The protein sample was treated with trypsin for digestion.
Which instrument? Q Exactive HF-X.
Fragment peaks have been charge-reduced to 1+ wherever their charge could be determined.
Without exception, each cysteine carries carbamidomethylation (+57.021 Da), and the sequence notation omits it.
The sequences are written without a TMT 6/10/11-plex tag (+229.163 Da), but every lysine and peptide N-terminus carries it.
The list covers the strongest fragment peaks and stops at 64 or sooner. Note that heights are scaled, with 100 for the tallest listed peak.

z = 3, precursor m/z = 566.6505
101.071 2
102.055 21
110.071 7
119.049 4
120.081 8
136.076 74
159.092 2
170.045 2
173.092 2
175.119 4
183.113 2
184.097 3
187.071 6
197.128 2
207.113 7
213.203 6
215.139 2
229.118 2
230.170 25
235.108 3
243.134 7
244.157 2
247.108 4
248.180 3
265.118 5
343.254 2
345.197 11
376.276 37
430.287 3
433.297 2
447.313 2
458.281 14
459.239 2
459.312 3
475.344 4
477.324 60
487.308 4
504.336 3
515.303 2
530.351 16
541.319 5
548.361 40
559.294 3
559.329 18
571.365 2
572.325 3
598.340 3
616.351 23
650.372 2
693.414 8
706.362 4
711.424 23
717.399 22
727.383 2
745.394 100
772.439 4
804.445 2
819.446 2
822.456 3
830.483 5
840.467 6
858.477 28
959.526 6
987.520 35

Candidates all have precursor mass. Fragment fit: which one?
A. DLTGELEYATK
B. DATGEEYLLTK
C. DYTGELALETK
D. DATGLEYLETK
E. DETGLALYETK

(A)
b and y ion matches: 12 for A, 3 for B, 3 for C, 3 for D and 4 for E.

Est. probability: 99%
Matched peaks:
- y1, 376.276
- y2, 477.324
- y3, 548.361
- y4, 711.424
- y5, 840.467
- b1, 345.197
- b2, 458.281
- b3, 559.329
- b4, 616.351
- b5, 745.394
- b6, 858.477
- b7, 987.520
- y2-H2O, 459.312
- y3-H2O, 530.351
- y4-H2O, 693.414
- y5-H2O, 822.456
- b3-H2O, 541.319
- b4-H2O, 598.340
- b5-H2O, 727.383
- a2, 430.287
- a5, 717.399
- a6, 830.483
- a7, 959.526
- internal-AT, 173.092
- internal-GE, 187.071
- internal-LT-H2O, 197.128
- internal-YA-CO, 207.113
- internal-LT, 215.139
- internal-YA, 235.108
- internal-EL, 243.134
- E immonium, 102.055
- Y immonium, 136.076
- whole tag, 230.170